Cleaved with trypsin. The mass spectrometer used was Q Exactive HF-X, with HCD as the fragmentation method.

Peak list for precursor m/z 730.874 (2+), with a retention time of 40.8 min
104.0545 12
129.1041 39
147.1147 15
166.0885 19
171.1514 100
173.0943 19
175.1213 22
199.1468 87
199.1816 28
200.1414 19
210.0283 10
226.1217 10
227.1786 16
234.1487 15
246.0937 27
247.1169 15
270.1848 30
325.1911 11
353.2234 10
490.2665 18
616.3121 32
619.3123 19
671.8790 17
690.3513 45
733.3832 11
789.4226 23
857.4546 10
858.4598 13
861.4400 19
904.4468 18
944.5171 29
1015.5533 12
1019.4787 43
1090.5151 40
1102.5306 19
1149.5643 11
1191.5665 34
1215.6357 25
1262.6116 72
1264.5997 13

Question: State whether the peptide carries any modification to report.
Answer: Yes, the following: deamidation on N6.

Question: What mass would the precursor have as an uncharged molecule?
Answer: Take the m/z, subtract 1.00728, multiply what remains by 2, and you get 1459.733 Da.

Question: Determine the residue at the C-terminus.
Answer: R = arginine.

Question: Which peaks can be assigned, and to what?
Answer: 175.1213 (y1); 490.2665 (y4); 619.3123 (y5); 690.3513 (y6); 789.4226 (y7); 904.4468 (y8); 1019.4787 (y9); 1090.5151 (y10); 1191.5665 (y11); 1262.6116 (y12); 199.1468 (b2); 270.1848 (b3); 353.2234 (b4-H2O); 171.1514 (a2); 173.0943 (internal AT)

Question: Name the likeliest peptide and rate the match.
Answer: VVATAN(deam)DVAESVER (99%)

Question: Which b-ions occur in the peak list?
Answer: b2 and b3.